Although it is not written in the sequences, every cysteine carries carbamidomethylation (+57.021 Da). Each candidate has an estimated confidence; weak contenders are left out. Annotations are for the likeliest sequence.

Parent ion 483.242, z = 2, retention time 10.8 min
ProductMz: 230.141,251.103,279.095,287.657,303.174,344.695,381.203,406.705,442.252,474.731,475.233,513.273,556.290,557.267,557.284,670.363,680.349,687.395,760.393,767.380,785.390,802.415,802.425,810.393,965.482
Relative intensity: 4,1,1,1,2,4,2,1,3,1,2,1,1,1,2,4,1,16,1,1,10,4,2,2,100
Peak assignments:
y4++	287.657
y5	687.395
y6	802.415
b2	279.095
y3-NH3	442.252
y4-H2O	556.290
y4-NH3	557.284
y5-NH3	670.363
y6-NH3	785.390
a2	251.103
precursor-NH3++	474.731
precursor	965.482
precursor-NH3++ M+1	475.233
Best candidate: YDLDQRR
Reliability: very strong
Explained intensity: 87%; Bonds covered: 3 of 6; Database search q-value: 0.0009; Measured neutral mass: 964.469 Da

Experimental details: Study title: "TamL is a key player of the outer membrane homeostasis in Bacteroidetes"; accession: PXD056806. The biological material was derived from Flavobacterium johnsoniae. Recorded for this sample: medium: CYE medium. Proteolysis was carried out with trypsin. The data come from timsTOF Pro.